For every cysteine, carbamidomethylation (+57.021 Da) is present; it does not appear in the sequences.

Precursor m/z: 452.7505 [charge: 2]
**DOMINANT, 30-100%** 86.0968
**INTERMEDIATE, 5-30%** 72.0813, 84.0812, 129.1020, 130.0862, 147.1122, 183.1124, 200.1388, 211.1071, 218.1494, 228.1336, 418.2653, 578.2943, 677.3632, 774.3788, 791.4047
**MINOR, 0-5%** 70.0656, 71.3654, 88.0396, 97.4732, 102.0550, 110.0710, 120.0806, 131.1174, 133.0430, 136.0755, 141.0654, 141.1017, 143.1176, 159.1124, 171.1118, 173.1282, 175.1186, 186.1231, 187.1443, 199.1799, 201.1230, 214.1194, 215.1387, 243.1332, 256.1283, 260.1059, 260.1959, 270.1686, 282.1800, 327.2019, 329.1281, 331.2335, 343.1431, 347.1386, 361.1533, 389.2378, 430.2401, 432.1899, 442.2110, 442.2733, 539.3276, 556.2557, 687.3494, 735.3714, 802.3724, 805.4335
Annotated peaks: y1 = 147.1122, y2 = 218.1494, y3 = 331.2335, y4 = 418.2653, y5 = 578.2943, y6 = 677.3632, y7 = 791.4047, b2 = 228.1336, b3 = 327.2019, b6 = 687.3494, y1-H2O = 129.1020, y1-NH3 = 130.0862, y2-NH3 = 201.1230, y7-NH3 = 774.3788, b2-NH3 = 211.1071, b5-H2O = 556.2557, a2 = 200.1388, internal-NV-CO = 186.1231, internal-NV = 214.1194, internal-VC = 260.1059, internal-VCS-H2O = 329.1281, internal-CSI-H2O = 343.1431, internal-VCS = 347.1386, internal-CSI = 361.1533, internal-CSIA = 432.1899, V immonium = 72.0813, K-NH3 immonium = 84.0812, L/I immonium = 86.0968, C(cam) immonium = 133.0430
Ranking:
#1 LNVCSIAK 0.99
PTMs: only the fixed ones
Precursor error: +1.8 ppm
Explained intensity: 79%
Protein match: Stanniocalcin-1 (STC1, P52823)
Protein positions: 132-139
Species: Homo sapiens
Observed mass: 903.486 Da

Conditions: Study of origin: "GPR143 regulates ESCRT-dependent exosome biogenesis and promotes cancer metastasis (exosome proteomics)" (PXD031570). The sample analysed here came from Homo sapiens. Sample details: strain: MCF7; material: exosomes. Spectra from Q Exactive.